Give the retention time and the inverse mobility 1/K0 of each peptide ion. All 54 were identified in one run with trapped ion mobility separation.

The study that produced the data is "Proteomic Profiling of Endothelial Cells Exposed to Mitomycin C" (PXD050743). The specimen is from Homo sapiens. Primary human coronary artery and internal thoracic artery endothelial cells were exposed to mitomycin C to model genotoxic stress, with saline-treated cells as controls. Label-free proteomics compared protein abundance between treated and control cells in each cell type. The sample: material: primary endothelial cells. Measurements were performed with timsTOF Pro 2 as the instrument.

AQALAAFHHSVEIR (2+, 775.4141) RT 20.5 min; 1/K0 = 1.083
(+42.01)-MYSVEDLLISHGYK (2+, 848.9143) RT 58.3 min; 1/K0 = 1.141
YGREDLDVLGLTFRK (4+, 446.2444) RT 40.2 min; 1/K0 = 0.773
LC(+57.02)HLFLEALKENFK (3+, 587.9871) RT 43.9 min; 1/K0 = 0.896
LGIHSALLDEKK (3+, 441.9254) RT 18.2 min; 1/K0 = 0.776
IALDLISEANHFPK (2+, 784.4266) RT 45.3 min; 1/K0 = 1.123
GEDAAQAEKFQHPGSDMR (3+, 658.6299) RT 11.4 min; 1/K0 = 0.915
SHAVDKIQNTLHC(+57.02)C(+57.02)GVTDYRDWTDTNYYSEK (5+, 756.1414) RT 31.3 min; 1/K0 = 1.038
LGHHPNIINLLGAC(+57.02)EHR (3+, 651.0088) RT 27.5 min; 1/K0 = 0.955
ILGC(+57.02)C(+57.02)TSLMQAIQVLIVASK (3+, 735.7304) RT 63.9 min; 1/K0 = 0.983
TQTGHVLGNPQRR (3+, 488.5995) RT 6.9 min; 1/K0 = 0.805
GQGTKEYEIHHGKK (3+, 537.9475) RT 5.1 min; 1/K0 = 0.804
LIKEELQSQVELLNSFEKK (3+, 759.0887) RT 45.4 min; 1/K0 = 1.026
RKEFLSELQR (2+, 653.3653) RT 15.5 min; 1/K0 = 0.969
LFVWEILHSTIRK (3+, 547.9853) RT 51.3 min; 1/K0 = 0.819
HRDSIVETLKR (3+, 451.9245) RT 10.1 min; 1/K0 = 0.759
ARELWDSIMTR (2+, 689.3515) RT 35.4 min; 1/K0 = 0.993
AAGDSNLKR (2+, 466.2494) RT 5.1 min; 1/K0 = 0.815
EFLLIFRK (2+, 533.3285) RT 41.9 min; 1/K0 = 0.895
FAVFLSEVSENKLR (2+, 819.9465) RT 41.1 min; 1/K0 = 1.147
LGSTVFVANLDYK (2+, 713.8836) RT 39.8 min; 1/K0 = 0.977
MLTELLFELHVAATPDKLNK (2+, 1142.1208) RT 56.1 min; 1/K0 = 1.354
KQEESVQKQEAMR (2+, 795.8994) RT 6.3 min; 1/K0 = 1.012
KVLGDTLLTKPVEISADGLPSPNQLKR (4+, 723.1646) RT 43.1 min; 1/K0 = 1.044
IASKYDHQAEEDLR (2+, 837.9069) RT 9.7 min; 1/K0 = 1.069
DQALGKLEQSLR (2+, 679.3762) RT 27.6 min; 1/K0 = 1.038
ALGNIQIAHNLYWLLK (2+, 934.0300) RT 57.1 min; 1/K0 = 1.244
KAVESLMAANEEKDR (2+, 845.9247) RT 11.2 min; 1/K0 = 1.121
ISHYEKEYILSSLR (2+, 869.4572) RT 24.4 min; 1/K0 = 1.119
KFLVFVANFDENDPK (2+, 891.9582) RT 45.4 min; 1/K0 = 1.142
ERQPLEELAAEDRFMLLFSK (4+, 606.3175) RT 56.8 min; 1/K0 = 0.860
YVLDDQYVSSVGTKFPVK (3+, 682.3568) RT 39.4 min; 1/K0 = 0.985
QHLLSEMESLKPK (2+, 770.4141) RT 25.0 min; 1/K0 = 1.104
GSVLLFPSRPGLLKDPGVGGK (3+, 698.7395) RT 40.1 min; 1/K0 = 0.986
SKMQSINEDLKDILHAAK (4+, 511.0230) RT 37.7 min; 1/K0 = 0.781
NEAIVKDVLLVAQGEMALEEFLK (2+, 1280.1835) RT 63.5 min; 1/K0 = 1.390
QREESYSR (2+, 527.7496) RT 2.7 min; 1/K0 = 0.840
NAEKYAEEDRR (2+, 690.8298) RT 6.0 min; 1/K0 = 0.983
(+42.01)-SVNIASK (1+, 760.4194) RT 14.2 min; 1/K0 = 1.074
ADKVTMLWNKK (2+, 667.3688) RT 16.5 min; 1/K0 = 1.007
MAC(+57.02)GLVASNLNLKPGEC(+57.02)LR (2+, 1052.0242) RT 58.4 min; 1/K0 = 1.307
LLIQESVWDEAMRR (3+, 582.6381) RT 43.5 min; 1/K0 = 0.861
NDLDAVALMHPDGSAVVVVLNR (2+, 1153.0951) RT 52.4 min; 1/K0 = 1.310
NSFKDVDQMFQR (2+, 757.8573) RT 28.8 min; 1/K0 = 1.055
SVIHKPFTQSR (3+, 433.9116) RT 8.9 min; 1/K0 = 0.792
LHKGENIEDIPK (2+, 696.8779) RT 11.1 min; 1/K0 = 1.039
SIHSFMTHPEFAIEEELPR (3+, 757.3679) RT 44.4 min; 1/K0 = 1.008
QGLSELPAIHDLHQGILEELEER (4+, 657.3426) RT 54.5 min; 1/K0 = 0.915
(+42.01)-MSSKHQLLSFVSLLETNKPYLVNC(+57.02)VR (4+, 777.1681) RT 60.7 min; 1/K0 = 1.038
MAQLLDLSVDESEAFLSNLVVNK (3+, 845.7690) RT 63.5 min; 1/K0 = 1.079
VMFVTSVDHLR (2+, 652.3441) RT 30.6 min; 1/K0 = 0.987
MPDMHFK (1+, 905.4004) RT 27.5 min; 1/K0 = 1.156
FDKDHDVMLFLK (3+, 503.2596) RT 35.4 min; 1/K0 = 0.828
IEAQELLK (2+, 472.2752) RT 48.2 min; 1/K0 = 0.812